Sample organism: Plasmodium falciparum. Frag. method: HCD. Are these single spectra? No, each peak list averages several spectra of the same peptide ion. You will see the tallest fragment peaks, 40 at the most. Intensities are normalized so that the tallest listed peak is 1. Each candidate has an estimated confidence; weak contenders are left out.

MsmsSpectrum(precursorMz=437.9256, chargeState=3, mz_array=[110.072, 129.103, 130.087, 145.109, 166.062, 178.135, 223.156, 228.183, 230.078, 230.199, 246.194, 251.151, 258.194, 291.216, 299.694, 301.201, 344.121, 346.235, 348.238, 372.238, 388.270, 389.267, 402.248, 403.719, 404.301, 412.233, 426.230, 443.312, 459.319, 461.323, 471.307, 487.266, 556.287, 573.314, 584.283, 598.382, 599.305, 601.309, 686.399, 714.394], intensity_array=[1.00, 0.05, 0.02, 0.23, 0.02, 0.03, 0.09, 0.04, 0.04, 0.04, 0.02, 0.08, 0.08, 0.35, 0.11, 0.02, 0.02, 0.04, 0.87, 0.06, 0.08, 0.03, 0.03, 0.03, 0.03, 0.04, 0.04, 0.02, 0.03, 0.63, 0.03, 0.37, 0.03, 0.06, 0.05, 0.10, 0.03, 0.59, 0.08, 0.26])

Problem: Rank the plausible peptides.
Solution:
* [iTRAQ4plex]-LNDNLHLGK[iTRAQ4plex]: very high

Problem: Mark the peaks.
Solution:
* 110.072 = imm H
* 348.238 = y(2)
* 461.323 = y(3)
* 601.309 = b(4)
* 487.266 = b(3)
* 291.216 = y(1)
* 714.394 = b(5)
* 145.109 = cleaved tag
* 299.694 = y(4)++
* 598.382 = y(4)
* 223.156 = int(LH-CO)
* 686.399 = a(5)
* 251.151 = int(LH)
* 258.194 = b(1)
* 573.314 = a(4)
* 372.238 = b(2)
* 584.283 = b(4)-NH3
* 426.230 = b(6)++
* 230.199 = a(1)
* 230.078 = int(ND)
* 443.312 = y(3)-H2O
* 344.121 = int(NDN)

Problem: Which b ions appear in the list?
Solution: b1, b2, b3, b4, b5 and b6.

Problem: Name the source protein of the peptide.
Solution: Merozoite surface protein 1 (MSP1, Q8I0U8), residues 1182 to 1190.